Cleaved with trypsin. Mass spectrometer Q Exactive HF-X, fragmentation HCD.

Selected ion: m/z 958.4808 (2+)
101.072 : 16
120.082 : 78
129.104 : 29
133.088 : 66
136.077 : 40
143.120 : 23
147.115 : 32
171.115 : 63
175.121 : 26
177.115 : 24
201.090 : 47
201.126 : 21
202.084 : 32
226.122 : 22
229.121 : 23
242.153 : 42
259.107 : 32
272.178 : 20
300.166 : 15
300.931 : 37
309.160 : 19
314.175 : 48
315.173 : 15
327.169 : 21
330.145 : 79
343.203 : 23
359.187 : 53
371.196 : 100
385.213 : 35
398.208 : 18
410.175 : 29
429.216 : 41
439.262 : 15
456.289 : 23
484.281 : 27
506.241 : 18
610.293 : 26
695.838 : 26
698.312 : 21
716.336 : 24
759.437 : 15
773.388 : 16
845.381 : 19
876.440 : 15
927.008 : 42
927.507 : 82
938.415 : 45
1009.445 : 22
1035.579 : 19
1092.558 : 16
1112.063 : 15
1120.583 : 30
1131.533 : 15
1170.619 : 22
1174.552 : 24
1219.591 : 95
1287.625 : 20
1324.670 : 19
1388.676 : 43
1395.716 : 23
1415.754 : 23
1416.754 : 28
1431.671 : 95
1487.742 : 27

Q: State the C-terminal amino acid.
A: The residue is lysine (K).

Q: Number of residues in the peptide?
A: The peptide is 18 residues long.

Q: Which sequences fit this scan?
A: NSGAVVTLDTLFSTM(ox)SEK 99%

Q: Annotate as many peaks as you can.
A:
330.145 → b4
120.082 → immonium F
1388.676 → y12
429.216 → b5
259.107 → b3
147.115 → y1
202.084 → b2
129.104 → y1-H2O
1487.742 → y13
1174.552 → y10
698.312 → y6
1287.625 → y11
845.381 → y7

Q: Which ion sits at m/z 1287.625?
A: m/z 1287.625 is identified as y11, representing the last 11 residues (LDTLFSTMSEK), charge 1+.

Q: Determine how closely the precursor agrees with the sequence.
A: The theoretical m/z is 958.4695, which gives an error of +11.8 ppm.